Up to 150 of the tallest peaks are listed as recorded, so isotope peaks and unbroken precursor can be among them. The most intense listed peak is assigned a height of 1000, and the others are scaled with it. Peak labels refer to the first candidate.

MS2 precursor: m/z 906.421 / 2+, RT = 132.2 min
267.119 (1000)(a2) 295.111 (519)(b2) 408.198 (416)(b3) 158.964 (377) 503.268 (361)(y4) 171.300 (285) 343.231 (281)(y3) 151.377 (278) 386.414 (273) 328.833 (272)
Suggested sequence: M[+15.9949]FLENETWELC[+57.0215]PVK (confidence 90%)
Formula: C81H122N18O25S2
Explained intensity: 63%
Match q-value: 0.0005
Source protein: Syndetin (Vps50, Q8CI71)
Location: 462-475
Protein's organism: Mus musculus
Observed mass: 1810.827 Da

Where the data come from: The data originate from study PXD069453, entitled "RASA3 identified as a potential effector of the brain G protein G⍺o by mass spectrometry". Organism of origin: Mus musculus. Sample details: material: whole brain lysate immunoprecipitate; treatment: control IgG IP; extract: gel plug in-gel tryptic digest. The digestion used trypsin. Instrument: Q Exactive Plus (fragmentation by HCD).